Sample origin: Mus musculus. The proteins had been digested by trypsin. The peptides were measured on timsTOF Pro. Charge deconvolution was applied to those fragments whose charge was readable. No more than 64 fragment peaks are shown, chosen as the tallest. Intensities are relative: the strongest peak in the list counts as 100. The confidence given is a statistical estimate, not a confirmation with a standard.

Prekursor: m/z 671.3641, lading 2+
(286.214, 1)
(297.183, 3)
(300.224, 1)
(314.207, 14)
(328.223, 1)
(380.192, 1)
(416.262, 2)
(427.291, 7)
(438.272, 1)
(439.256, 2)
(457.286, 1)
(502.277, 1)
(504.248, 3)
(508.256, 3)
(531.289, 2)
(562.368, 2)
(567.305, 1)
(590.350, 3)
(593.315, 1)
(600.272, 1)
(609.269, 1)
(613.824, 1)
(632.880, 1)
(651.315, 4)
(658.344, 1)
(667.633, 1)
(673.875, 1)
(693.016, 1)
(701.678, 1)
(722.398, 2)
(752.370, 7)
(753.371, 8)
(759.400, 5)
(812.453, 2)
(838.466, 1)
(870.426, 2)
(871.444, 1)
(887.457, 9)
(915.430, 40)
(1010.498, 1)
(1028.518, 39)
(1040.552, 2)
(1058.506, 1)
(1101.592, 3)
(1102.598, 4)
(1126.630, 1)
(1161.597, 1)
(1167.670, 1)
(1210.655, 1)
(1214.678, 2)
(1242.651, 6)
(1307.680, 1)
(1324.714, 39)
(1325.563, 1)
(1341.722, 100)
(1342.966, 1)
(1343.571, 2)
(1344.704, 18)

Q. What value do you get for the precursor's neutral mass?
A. Mass (neutral) 1340.714 Da, computed as (m/z − 1.00728) × 2.

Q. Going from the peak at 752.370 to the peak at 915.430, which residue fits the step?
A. The spacing comes out at 163.060. That corresponds to tyrosine (Y), residue mass 163.063.

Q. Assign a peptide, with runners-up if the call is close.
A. VK[+86.0368]IYTFNQSR, 0.90

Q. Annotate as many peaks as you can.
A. 504.248 (y4), 651.315 (y5), 752.370 (y6), 915.430 (y7), 1028.518 (y8), 1242.651 (y9), 314.207 (b2), 427.291 (b3), 590.350 (b4), 838.466 (b6), 1010.498 (y8-18), 297.183 (b2-17), 286.214 (a2), 1341.722 (prec)

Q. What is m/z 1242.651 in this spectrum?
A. m/z 1242.651 is due to y9, that is, the last 9 residues (KIYTFNQSR), charge 1+.

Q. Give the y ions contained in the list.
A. y4, y5, y6, y7, y8 and y9.

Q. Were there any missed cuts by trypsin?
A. Zero.

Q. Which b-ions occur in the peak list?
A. b2, b3, b4 and b6.